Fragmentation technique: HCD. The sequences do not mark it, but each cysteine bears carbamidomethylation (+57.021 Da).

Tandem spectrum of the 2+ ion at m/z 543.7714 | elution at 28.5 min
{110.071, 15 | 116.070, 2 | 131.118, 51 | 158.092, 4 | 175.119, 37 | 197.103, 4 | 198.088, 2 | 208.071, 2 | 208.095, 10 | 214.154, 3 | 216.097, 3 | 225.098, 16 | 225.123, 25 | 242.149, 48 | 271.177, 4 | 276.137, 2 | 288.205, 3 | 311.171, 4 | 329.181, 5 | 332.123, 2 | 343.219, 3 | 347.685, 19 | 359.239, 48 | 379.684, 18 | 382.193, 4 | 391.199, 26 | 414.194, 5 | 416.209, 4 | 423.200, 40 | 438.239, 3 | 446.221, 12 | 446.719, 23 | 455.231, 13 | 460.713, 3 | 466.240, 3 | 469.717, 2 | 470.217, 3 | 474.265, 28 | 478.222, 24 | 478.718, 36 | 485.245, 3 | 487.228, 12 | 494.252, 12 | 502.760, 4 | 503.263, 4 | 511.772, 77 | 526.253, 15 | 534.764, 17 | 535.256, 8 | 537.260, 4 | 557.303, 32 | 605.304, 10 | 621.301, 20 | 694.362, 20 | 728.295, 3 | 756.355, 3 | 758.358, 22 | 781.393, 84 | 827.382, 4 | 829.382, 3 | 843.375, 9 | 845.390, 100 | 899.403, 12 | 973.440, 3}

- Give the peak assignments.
  110.071 imm. H, 158.092 y1-NH3, 175.119 y1, 197.103 internal SH-CO, 198.088 internal QS-H2O, 214.154 a2, 216.097 internal QS, 225.098 internal SH, 225.123 b2-NH3, 242.149 b2, 271.177 y2-NH3, 288.205 y2, 311.171 b3-H2O, 329.181 b3, 347.685 y6-CH4SO++, 359.239 y3, 379.684 y6++, 391.199 y7-CH4SO++, 414.194 y7-H2O++, 423.200 y7++, 455.231 y8-CH4SO++, 466.240 b4, 474.265 y4, 478.222 y8-H2O++, 478.718 y8-NH3++, 487.228 y8++, 511.772 precursor-CH4SO++, 534.764 precursor-H2O++, 535.256 precursor-NH3++, 557.303 y5-CH4SO, 621.301 y5, 694.362 y6-CH4SO, 728.295 b6, 758.358 y6, 781.393 y7-CH4SO, 827.382 y7-H2O, 845.390 y7, 973.440 y8

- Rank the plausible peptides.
  LQSHM(+15.99)DALR
Chance of being right: 99%

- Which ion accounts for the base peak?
  The m/z 845.390 peak is y7, meaning the last 7 residues (SHMDALR), charge 1+.

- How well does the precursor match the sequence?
  Error in ppm: -0.5 (calculated m/z 543.7717).

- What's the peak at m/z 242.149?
  m/z 242.149 is labelled b2, which refers to the first 2 residues (LQ), charge 1+.